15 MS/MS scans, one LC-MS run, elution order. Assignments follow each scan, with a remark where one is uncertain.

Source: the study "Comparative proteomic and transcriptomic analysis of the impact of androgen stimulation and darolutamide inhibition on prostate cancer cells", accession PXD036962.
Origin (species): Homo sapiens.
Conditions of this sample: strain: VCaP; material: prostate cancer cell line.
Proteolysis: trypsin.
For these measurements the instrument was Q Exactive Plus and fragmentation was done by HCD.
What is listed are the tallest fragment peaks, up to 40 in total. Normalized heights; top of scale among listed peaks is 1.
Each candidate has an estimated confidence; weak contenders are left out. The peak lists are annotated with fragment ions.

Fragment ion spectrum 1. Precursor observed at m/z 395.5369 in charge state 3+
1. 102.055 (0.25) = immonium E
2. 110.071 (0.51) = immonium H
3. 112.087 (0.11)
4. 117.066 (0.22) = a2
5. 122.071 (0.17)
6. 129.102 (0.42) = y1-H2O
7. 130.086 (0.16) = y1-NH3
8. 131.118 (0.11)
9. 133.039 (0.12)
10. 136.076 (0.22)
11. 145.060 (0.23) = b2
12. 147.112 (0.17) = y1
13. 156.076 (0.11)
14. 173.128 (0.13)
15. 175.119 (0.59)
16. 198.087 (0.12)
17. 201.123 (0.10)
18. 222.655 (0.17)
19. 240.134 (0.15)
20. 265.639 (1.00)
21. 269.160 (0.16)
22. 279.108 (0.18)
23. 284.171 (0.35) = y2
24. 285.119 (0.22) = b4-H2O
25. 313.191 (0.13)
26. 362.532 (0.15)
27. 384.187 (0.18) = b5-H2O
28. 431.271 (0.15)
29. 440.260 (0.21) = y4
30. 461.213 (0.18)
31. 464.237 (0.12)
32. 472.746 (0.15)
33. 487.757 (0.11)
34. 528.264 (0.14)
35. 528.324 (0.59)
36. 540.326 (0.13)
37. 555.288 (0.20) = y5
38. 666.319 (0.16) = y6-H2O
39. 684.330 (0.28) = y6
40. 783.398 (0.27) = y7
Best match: SGGTVVEN(deam)GVHK
Conf.: 99%

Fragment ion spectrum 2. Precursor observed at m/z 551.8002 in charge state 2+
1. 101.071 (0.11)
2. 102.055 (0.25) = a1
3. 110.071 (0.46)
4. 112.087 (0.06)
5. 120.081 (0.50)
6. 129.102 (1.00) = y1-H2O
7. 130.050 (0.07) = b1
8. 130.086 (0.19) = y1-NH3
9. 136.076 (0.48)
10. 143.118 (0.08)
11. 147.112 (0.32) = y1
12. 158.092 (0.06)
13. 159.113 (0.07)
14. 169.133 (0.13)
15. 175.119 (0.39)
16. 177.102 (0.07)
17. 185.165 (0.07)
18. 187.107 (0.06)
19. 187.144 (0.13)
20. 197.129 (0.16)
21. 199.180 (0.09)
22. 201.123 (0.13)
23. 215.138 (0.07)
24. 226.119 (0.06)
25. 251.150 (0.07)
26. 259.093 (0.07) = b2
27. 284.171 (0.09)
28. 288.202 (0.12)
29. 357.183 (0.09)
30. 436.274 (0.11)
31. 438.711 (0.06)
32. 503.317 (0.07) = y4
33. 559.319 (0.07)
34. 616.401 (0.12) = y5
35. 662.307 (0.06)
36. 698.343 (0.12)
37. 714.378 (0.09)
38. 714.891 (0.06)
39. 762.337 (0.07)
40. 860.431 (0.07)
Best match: (fo)-TEDIIIKDK
Conf.: 80%
Other contenders: T(fo)EDIIIKDK (confidence 5%)
Same sequence; the site is what is uncertain.

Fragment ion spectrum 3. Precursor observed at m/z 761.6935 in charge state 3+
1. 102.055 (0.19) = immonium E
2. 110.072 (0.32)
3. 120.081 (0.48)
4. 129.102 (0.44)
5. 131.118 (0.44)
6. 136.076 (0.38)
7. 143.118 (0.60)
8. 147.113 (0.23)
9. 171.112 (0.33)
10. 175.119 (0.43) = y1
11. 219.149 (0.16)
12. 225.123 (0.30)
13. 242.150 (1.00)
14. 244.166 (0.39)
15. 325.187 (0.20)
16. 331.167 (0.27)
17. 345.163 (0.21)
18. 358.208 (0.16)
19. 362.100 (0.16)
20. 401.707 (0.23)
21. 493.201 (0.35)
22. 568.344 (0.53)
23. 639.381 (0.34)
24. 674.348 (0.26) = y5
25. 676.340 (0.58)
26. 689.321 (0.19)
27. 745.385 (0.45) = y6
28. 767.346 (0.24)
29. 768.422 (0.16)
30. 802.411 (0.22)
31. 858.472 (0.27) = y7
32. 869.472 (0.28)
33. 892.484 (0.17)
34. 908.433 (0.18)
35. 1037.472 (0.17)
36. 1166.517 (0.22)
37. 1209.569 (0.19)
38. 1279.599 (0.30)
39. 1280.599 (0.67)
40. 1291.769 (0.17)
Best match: AKEEASAMEEEM(ox)ALAEEQLR picked at isotope +2
Conf.: 35%
Other contenders: AKEEASAM(ox)EEEMALAEEQLR picked at isotope +2 (confidence 25%)
Same sequence; the site is what is uncertain.

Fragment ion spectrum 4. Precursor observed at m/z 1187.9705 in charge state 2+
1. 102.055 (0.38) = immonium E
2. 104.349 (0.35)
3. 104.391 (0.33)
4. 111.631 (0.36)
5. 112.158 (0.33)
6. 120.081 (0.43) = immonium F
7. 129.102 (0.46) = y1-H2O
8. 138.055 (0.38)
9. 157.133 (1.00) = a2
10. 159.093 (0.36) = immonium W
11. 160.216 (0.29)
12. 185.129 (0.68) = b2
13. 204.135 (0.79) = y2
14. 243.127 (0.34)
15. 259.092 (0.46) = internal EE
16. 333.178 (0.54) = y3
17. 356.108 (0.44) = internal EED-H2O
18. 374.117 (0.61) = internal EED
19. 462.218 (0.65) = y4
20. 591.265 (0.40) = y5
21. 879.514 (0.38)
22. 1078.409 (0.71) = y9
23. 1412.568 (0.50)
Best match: ALEEDEEM(ox)WFNEDEEEEGK picked at isotope +1
Conf.: 90%

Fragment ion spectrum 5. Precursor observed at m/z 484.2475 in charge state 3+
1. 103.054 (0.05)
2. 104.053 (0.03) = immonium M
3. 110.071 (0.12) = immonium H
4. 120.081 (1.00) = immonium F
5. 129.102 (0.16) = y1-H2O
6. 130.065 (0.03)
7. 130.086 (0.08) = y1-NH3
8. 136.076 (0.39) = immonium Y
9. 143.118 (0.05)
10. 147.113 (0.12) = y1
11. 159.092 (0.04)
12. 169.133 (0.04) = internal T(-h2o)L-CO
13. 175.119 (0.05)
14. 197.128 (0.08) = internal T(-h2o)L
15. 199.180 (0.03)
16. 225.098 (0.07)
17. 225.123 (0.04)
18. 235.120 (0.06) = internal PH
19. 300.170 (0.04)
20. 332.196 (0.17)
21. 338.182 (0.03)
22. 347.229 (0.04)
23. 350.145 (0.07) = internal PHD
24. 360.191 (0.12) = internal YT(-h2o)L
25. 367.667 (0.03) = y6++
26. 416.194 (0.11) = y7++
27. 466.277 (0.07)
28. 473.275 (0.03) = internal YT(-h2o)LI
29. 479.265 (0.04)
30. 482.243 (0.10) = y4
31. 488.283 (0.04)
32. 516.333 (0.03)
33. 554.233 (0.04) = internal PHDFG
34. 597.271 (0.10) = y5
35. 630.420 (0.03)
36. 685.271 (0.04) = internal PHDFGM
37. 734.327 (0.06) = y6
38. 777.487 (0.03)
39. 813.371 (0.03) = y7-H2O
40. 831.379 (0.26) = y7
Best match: FYT(-h2o)LIPHDFGMK
Conf.: 35%

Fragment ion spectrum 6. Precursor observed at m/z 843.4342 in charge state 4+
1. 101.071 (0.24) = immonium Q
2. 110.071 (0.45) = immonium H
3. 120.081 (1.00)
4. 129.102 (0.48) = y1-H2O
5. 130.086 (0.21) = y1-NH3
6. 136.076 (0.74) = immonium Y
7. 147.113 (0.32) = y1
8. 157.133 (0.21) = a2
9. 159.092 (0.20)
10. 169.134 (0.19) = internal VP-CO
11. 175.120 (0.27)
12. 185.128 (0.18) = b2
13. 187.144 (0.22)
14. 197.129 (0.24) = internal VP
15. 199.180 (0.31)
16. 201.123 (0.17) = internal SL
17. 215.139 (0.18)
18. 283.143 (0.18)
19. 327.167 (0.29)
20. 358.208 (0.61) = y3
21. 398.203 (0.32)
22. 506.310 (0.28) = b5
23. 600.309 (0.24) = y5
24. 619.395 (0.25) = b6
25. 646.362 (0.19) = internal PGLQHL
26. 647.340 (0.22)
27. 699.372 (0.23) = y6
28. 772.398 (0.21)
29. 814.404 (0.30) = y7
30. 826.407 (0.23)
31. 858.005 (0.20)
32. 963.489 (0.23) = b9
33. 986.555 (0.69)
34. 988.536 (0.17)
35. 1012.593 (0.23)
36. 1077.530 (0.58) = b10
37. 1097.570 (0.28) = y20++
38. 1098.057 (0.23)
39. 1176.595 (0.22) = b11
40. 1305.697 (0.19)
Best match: AIIHAINDDNVPGLQHLLGSLSNYDVNQPNK picked at isotope +1
Conf.: 45%
Other contenders: AIIHAINDDNVPGLQHLLGSLSN(deam)YDVNQPNK (confidence 20%); AIIHAINDDNVPGLQ(deam)HLLGSLSNYDVNQPNK (confidence 10%)

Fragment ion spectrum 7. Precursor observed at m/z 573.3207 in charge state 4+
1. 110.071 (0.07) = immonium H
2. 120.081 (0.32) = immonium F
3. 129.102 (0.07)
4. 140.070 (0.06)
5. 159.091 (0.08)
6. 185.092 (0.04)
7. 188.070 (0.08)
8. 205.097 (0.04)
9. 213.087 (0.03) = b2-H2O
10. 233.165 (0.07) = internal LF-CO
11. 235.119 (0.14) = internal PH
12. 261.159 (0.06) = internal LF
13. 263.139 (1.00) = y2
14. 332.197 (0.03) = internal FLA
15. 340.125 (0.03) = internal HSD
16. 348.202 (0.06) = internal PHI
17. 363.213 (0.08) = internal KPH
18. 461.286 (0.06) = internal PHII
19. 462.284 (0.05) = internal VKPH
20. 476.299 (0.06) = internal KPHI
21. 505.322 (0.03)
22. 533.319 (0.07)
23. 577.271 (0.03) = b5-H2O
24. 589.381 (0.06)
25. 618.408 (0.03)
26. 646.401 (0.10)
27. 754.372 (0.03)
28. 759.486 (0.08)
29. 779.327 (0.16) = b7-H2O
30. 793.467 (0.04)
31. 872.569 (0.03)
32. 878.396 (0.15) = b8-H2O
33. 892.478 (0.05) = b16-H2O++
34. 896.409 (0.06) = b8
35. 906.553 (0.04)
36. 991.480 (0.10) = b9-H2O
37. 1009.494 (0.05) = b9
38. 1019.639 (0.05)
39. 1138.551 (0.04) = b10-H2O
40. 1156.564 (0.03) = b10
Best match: ETVQHSDVLFLAVKPHIIPF
Conf.: 60%

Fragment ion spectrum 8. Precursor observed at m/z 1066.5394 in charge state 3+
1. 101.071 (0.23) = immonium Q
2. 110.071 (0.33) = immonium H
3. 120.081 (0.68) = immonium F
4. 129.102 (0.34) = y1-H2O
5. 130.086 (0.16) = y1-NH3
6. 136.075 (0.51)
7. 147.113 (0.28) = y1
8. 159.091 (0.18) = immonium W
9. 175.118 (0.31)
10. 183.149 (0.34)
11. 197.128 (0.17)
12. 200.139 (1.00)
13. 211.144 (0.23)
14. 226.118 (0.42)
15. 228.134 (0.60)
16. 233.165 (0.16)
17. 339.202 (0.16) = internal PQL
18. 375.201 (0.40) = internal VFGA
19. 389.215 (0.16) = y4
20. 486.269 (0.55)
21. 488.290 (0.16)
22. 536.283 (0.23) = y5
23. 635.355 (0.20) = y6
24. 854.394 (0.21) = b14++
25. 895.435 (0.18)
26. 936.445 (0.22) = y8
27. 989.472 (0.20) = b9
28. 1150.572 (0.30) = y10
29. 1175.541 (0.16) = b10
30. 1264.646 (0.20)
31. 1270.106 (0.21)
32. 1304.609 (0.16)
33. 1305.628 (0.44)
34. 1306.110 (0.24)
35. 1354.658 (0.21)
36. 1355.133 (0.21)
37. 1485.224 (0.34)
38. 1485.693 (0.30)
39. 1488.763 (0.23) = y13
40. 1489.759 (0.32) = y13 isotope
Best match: TDVGITHQHWQQFEPQLTLWDVFGANK picked at isotope +2
Conf.: 70%
Other contenders: TDVGITHQHWQQFEPQ(deam)LTLWDVFGANK picked at isotope +1 (confidence 15%)
The extra dalton could be deamidation or an isotope peak.

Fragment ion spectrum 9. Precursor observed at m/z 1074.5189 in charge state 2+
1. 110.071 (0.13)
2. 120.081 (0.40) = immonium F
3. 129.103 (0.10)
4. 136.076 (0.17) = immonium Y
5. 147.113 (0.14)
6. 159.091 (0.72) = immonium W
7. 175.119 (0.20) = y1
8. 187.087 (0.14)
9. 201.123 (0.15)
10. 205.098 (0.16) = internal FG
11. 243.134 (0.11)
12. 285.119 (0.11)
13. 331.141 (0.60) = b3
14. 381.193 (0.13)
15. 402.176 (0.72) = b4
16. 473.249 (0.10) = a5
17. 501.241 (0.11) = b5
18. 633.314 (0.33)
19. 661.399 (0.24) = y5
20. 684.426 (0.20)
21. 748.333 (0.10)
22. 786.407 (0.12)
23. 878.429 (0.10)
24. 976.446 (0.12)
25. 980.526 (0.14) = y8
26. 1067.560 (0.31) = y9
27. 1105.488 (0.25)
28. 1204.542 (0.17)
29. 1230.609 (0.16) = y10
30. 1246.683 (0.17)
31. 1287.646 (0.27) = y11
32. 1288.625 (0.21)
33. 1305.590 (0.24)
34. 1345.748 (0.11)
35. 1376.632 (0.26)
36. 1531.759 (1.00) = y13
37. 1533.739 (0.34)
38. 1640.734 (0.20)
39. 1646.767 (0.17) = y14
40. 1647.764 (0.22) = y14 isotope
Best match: SGWAVDPFGYSSTMPYLLR picked at isotope +1
Conf.: 99%

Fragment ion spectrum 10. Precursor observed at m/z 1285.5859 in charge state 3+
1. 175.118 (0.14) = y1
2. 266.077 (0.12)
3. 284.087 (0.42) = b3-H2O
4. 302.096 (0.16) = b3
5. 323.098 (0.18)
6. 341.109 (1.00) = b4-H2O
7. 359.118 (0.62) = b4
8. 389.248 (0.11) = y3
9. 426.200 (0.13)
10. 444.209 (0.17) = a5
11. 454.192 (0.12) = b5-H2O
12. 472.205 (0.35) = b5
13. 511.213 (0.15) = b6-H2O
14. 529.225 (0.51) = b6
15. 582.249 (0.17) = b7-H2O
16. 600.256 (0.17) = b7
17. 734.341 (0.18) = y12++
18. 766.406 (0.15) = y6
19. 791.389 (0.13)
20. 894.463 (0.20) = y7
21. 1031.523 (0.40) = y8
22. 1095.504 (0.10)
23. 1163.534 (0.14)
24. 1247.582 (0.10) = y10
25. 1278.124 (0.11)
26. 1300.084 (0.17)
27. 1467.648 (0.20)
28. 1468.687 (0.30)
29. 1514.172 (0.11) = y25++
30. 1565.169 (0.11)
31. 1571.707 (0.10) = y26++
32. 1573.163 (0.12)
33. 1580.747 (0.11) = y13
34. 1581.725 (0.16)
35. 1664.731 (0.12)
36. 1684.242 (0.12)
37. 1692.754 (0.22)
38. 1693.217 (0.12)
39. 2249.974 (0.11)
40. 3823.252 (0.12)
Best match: (fo)-EGSGIGAIDSNLDWSHNFTNMLGYTDHQFTELTR
Conf.: 40%

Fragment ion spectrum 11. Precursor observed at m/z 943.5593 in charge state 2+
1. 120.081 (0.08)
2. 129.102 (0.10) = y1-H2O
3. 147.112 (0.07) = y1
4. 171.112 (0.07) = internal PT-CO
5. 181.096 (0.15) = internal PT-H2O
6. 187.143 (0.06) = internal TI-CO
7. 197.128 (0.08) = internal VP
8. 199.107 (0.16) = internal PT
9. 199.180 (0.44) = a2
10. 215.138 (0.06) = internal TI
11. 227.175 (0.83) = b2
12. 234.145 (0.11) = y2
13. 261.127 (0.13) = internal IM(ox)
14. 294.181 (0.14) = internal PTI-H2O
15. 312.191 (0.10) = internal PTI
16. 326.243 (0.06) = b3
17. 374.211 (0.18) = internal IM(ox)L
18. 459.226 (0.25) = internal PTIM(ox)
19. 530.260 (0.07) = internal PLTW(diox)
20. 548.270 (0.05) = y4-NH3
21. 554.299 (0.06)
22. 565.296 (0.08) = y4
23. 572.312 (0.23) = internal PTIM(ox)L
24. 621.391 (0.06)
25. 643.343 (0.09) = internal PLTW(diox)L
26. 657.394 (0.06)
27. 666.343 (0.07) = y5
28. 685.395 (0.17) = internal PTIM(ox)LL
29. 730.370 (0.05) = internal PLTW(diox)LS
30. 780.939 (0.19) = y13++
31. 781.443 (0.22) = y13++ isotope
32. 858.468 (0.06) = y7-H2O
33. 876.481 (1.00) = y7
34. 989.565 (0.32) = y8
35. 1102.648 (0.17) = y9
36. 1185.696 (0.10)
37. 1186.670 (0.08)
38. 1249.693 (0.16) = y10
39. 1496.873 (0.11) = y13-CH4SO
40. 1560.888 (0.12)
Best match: LIVPTIM(ox)LLPLTW(diox)LSK
Conf.: 90%

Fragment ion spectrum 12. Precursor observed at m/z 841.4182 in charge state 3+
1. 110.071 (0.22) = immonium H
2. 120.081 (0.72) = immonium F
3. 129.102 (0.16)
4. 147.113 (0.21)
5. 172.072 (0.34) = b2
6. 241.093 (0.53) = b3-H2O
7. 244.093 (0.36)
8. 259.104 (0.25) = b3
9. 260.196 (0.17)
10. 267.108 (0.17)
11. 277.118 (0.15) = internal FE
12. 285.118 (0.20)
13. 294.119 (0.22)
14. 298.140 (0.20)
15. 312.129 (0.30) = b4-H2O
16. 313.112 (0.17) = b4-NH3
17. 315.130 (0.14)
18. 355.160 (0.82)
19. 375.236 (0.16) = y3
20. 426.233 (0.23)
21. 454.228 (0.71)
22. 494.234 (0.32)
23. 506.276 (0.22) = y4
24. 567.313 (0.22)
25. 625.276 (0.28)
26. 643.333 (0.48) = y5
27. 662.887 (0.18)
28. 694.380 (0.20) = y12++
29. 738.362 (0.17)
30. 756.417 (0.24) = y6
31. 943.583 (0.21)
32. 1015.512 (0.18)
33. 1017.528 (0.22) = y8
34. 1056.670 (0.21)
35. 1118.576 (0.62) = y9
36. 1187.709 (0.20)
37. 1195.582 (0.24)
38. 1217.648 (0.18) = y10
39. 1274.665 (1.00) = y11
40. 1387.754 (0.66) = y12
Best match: GNSAFETAEN(deam)ILGVTNFIHMLSR
Conf.: 60%
Other contenders: GNSAFETAENILGVTNFIHMLSR picked at isotope +1 (confidence 25%)
The extra dalton could be deamidation or an isotope peak.

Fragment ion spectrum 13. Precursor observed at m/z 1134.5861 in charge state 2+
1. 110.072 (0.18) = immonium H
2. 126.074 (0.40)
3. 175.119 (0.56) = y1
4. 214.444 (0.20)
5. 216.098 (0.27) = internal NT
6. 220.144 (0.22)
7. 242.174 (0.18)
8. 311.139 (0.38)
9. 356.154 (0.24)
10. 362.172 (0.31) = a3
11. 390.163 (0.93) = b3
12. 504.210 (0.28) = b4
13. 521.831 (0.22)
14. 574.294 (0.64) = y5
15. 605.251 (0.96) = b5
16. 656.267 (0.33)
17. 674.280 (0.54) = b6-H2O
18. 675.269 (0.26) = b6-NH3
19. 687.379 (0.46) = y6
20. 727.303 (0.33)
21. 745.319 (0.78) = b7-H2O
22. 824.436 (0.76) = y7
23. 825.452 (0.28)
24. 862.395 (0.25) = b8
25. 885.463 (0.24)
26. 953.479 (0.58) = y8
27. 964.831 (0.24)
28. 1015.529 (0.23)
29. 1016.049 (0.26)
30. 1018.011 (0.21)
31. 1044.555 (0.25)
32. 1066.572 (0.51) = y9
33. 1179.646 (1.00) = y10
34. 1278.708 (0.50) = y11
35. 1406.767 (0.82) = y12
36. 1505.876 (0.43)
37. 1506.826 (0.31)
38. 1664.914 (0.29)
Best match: (fo)-FDVNTSAVQVLIEHIGNLDR
Conf.: 90%

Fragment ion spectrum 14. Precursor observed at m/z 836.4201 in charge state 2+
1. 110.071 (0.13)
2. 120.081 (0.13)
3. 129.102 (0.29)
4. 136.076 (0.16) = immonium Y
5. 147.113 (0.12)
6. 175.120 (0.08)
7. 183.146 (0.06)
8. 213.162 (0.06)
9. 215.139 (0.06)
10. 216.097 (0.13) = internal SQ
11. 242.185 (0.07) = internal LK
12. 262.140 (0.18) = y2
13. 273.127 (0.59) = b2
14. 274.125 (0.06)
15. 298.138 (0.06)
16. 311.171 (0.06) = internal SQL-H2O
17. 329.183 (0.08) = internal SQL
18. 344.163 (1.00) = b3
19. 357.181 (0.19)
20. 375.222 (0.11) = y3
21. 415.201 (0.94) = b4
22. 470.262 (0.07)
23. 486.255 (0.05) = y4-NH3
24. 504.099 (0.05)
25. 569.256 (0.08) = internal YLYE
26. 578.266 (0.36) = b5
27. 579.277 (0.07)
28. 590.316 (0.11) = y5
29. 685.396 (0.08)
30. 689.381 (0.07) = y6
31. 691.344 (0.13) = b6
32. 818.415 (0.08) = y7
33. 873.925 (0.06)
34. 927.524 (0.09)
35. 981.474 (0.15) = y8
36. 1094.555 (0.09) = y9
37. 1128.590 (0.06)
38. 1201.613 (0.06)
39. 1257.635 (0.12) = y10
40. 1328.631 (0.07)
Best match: (fo)-MLAAYLYEVSQLKD
Conf.: 90%

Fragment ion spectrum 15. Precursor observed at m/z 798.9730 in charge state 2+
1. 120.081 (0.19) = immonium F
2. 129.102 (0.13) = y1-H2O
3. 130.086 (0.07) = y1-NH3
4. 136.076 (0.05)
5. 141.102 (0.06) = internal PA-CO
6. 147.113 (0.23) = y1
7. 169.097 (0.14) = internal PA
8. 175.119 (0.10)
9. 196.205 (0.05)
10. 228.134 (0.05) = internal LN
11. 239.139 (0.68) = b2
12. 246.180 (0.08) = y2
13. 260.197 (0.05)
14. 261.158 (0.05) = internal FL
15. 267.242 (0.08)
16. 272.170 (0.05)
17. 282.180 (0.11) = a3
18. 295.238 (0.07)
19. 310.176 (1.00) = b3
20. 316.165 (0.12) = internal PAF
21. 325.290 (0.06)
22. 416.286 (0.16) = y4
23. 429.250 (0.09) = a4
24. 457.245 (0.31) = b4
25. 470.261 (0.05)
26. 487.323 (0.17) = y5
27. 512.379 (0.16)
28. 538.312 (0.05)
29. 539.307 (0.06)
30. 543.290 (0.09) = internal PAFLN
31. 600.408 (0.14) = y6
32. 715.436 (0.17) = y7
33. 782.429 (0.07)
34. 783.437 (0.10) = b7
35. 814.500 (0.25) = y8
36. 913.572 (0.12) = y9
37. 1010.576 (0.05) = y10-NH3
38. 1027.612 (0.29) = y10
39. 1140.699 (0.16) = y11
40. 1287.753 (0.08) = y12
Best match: (fo)-IPAFLNVVDIAGLVK
Conf.: 85%